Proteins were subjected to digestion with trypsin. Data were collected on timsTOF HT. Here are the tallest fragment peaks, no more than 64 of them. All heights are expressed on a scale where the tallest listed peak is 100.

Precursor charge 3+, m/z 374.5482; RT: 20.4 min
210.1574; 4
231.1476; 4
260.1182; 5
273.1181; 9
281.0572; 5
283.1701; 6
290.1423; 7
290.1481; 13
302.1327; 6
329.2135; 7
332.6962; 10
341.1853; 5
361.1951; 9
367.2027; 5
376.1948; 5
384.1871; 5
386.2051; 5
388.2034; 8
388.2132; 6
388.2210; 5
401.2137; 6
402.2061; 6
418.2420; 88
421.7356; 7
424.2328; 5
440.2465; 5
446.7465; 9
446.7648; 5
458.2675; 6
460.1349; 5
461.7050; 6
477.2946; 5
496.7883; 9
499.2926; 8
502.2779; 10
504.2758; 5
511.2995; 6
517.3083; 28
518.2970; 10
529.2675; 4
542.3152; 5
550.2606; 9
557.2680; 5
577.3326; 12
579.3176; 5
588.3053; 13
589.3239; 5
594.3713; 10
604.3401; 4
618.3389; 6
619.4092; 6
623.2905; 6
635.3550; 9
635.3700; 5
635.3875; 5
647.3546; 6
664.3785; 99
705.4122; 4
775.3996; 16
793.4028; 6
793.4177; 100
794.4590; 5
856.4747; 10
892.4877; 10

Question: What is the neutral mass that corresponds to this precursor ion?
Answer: With 1.00728 as the proton mass, (m/z − 1.00728) × 3 = 1120.623 Da.

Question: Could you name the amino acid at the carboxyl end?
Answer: It is arginine (R).

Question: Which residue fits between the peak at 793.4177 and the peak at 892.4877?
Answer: Difference 99.0700, in line with valine (V) (residue mass 99.0684).

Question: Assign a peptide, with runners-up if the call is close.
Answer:
1. TKVEFVKDR | very strong, 99%

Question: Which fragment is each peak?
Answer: 290.15 is y2+ | 418.24 is y3+ | 517.31 is y4+ | 664.38 is y5+ | 332.70 is y5++ | 793.42 is y6+ | 892.49 is y7+ | 446.75 is y7++ | 329.21 is b3+ | 458.27 is b4+ | 273.12 is y2-NH3+ | 401.21 is y3-NH3+ | 499.29 is y4-H2O+ | 647.35 is y5-NH3+ | 775.40 is y6-H2O+ | 388.21 is y6-H2O++ | 502.28 is y8-NH3++ | 440.25 is b4-H2O+ | 588.31 is b5-NH3+

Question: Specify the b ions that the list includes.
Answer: b3 and b4.